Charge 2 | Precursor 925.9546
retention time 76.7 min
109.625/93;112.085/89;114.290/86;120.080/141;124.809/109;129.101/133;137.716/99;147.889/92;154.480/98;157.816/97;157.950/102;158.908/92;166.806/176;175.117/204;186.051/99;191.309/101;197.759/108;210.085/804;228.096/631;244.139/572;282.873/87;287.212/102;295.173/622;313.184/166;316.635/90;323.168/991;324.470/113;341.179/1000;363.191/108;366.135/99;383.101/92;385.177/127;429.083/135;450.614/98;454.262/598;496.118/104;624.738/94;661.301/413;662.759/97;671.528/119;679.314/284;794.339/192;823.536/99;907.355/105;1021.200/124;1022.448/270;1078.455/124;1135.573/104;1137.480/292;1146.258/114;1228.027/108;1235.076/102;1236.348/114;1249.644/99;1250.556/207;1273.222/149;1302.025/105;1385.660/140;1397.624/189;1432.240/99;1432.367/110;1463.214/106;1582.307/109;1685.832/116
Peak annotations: 175.117 -> y1 +R, 679.314 -> y6, 794.339 -> y7 +D, 1022.448 -> y9 +EV, 1137.480 -> y10 +D, 1250.556 -> y11 +I, 1397.624 -> y12 +F, 228.096 -> b2 +(+43.01)-PS, 341.179 -> b3 +I, 454.262 -> b4 +I, 244.139 -> y2-H2O, 661.301 -> y6-H2O, 210.085 -> b2-H2O, 323.168 -> b3-H2O, 313.184 -> a3, 112.085 -> imm(R-NH3), 120.080 -> imm(F)
Putative IDs:
1. (+43.01)-PSIIFIDEVDSLC(+57.02)GSR (prob. 99%)
Chemical formula: C79H127N21O28S | Mass error: +3.6 ppm | Intensity explained: 56% | Source protein: Vacuolar protein sorting-associated protein 4A (VPS4A, Q9UN37) | Location: 221-236 | Protein's organism: Homo sapiens

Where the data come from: Species of origin: Homo sapiens. Recorded for this sample: clinical group: histologically normal; time: adult; material: CD4+ T cells; extract: basic reversed-phase peptide fractionation; method: basic reversed-phase fractionation, LTQ Orbitrap Velos; fraction: 23. Cleaved with trypsin. Precursors were fragmented using HCD.